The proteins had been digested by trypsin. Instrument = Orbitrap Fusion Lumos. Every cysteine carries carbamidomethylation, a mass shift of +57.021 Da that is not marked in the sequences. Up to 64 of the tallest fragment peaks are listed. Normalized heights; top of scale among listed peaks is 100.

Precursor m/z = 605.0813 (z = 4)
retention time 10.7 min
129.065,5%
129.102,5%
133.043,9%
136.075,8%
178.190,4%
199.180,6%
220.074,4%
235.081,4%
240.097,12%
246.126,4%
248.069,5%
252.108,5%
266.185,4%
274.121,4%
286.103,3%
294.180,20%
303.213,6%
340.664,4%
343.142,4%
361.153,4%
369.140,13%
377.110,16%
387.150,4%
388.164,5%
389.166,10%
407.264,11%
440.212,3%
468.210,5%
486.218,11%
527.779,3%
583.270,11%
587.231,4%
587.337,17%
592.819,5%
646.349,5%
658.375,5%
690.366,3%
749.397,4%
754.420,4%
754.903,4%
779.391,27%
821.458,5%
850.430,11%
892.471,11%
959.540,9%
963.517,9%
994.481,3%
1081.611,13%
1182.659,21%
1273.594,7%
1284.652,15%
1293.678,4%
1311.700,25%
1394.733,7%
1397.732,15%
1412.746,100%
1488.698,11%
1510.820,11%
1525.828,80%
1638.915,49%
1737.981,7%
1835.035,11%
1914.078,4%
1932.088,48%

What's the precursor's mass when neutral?
In daltons, 2416.296, from (m/z − 1.00728) × 4.

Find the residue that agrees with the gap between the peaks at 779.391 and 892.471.
They sit 113.080 apart, and that matches leucine or isoleucine (L/I) (residue mass 113.084).

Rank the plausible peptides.
EQEVPPVIITETPLREPADRK (99%)

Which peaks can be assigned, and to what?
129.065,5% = ?
129.102,5% = y1-H2O
133.043,9% = ?
136.075,8% = ?
178.190,4% = ?
199.180,6% = ?
220.074,4% = ?
235.081,4% = ?
240.097,12% = b2-H2O
246.126,4% = ?
248.069,5% = ?
252.108,5% = ?
266.185,4% = ?
274.121,4% = ?
286.103,3% = ?
294.180,20% = int VPP
303.213,6% = y2
340.664,4% = ?
343.142,4% = ?
361.153,4% = ?
369.140,13% = b3-H2O
377.110,16% = ?
387.150,4% = b3
388.164,5% = ?
389.166,10% = ?
407.264,11% = int PPVI
440.212,3% = ?
468.210,5% = b4-H2O
486.218,11% = b4
527.779,3% = ?
583.270,11% = b5
587.231,4% = ?
587.337,17% = ?
592.819,5% = ?
646.349,5% = ?
658.375,5% = ?
690.366,3% = ?
749.397,4% = ?
754.420,4% = y13-H2O^2
754.903,4% = y13-NH3^2
779.391,27% = b7
821.458,5% = ?
850.430,11% = ?
892.471,11% = b8
959.540,9% = ?
963.517,9% = ?
994.481,3% = ?
1081.611,13% = y9
1182.659,21% = y10
1273.594,7% = ?
1284.652,15% = ?
1293.678,4% = y11-H2O
1311.700,25% = y11
1394.733,7% = y12-H2O
1397.732,15% = ?
1412.746,100% = y12
1488.698,11% = ?
1510.820,11% = ?
1525.828,80% = y13
1638.915,49% = y14
1737.981,7% = y15
1835.035,11% = y16
1914.078,4% = y17-H2O
1932.088,48% = y17